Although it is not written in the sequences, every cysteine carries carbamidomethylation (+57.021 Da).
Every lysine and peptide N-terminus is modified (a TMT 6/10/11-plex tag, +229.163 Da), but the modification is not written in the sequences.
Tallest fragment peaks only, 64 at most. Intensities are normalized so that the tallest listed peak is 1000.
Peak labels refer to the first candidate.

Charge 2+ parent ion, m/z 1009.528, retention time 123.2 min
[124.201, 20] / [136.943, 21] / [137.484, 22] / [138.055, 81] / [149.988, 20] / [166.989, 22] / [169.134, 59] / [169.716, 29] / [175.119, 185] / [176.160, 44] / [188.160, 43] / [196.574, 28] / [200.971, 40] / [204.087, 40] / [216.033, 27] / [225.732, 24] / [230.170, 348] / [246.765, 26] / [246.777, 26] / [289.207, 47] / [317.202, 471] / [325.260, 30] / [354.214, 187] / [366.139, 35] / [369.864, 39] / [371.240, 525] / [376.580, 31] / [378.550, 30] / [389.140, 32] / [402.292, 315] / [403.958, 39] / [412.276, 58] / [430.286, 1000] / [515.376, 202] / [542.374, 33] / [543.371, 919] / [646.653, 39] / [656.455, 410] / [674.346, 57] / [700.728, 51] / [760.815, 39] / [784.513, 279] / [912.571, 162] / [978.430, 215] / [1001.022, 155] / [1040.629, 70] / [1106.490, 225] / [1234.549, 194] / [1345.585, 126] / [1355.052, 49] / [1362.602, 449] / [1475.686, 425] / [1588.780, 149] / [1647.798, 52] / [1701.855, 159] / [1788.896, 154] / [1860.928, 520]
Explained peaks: 175.119 y1 | 371.240 y3 | 674.346 y6 | 978.430 y9 | 1106.490 y10 | 1234.549 y11 | 1362.602 y12 | 1475.686 y13 | 1588.780 y14 | 1701.855 y15 | 317.202 b1 | 430.286 b2 | 543.371 b3 | 656.455 b4 | 784.513 b5 | 912.571 b6 | 1040.629 b7 | 354.214 y3-NH3 | 1345.585 y12-NH3 | 412.276 b2-H2O | 289.207 a1 | 402.292 a2 | 515.376 a3 | 1001.022 parent-NH3(2+) | 230.170 cleaved tag
Peptide call: SLIIQQQGCSSSEPVR
How sure: firm, 99%
Modifications: only the fixed ones | Backbone bonds with an ion: 10 of 15 | Taxon: Homo sapiens | Order not shown by the fragments: G8-S10, S11-E13, P14-V15

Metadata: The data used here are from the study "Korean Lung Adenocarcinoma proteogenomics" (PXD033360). The sample under study is from Homo sapiens. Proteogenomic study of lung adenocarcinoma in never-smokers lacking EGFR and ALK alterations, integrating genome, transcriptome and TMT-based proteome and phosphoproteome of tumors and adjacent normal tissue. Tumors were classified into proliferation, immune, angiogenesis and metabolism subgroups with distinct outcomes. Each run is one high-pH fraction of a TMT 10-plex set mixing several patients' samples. Experimental condition: material: lung tissue; clinical group: never-smoker lung adenocarcinoma without EGFR or ALK alteration; extract: tryptic peptides, high-pH reversed-phase fraction, global proteome; fraction: 8. The proteins had been digested by trypsin. The instrument was Q Exactive, and the fragmentation method was HCD.